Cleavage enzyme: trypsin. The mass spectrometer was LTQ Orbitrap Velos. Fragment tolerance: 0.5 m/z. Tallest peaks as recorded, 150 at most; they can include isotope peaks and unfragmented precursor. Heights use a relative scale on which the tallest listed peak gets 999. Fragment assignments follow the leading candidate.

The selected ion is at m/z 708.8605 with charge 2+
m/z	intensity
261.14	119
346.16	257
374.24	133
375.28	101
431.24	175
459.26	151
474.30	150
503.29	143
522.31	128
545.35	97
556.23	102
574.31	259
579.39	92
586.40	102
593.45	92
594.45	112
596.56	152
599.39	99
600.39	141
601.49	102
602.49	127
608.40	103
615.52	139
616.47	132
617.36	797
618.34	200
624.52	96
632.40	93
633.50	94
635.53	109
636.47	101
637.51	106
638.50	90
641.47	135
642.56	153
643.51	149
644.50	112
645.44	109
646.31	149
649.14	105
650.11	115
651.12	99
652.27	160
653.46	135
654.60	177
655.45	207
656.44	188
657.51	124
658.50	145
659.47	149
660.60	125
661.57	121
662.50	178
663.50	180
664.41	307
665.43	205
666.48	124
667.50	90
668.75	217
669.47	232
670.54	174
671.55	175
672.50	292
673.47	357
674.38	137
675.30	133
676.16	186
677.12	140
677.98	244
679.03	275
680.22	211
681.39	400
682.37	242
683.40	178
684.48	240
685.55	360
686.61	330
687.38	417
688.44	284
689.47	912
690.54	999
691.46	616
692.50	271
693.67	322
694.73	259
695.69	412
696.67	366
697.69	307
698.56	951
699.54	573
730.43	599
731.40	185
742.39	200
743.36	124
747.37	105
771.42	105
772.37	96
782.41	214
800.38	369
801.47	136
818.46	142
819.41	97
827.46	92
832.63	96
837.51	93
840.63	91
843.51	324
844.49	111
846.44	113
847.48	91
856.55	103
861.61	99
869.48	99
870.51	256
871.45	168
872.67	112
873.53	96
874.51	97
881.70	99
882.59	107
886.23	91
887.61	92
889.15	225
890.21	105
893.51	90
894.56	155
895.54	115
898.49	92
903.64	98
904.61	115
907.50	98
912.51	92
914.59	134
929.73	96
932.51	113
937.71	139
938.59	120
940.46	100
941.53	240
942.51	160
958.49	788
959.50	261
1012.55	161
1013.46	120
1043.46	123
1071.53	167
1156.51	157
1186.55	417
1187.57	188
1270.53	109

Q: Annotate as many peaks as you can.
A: 261.14 y2 +NK, 374.24 y3 +I, 503.29 y4 +E, 617.36 y5 +N, 730.43 y6 +I, 843.51 y7 +L, 958.49 y8 +D, 1071.53 y9 +I, 1186.55 y10 +D, 346.16 b3 +TED, 459.26 b4 +I, 574.31 b5 +D, 687.38 b6 +L, 800.38 b7 +I, 1043.46 b9 +NE, 1156.51 b10 +I, 556.23 b5-H2O, 782.41 b7-H2O, 431.24 a4, 618.34 y5 13C, 731.40 y6 13C, 801.47 b7 13C, 844.49 y7 13C, 959.50 y8 13C, 1187.57 y10 13C

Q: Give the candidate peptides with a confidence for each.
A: TEDIDLINEINK
Confidence: 0.99

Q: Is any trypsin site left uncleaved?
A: Zero missed sites.